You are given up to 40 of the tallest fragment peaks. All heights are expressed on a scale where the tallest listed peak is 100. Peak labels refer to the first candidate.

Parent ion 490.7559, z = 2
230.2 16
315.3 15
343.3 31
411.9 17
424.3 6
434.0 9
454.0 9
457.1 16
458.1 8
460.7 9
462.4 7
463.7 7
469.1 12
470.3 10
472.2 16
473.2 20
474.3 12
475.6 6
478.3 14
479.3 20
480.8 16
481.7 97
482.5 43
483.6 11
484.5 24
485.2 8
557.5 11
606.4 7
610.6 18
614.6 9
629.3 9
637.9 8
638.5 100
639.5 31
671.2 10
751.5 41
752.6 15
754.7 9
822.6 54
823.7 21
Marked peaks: {"y5": 638.5, "y6": 751.5, "y7": 822.6, "y7++": 411.9, "b3": 230.2, "b4": 343.3, "a4": 315.3, "a5": 462.4, "parent-H2O++": 481.7, "y5 isotope": 639.5, "y6 isotope": 752.6, "y7 isotope": 823.7}
ID: SAAIFDQTK (0.90)
Modifications: none | Chemical formula: C43H69N11O15 | Mass error: -0.2 ppm | Share of listed intensity explained: 55% | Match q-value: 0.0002 | Neutral mass: 979.497 Da | Residues whose order the peaks leave open: S1-A2, F5-K9

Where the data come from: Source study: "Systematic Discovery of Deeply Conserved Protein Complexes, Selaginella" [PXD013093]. The sample comes from Selaginella moellendorffii. Digest: trypsin. Note that the instrument was Orbitrap Fusion Lumos. Fragment m/z values are accurate only to about 0.5.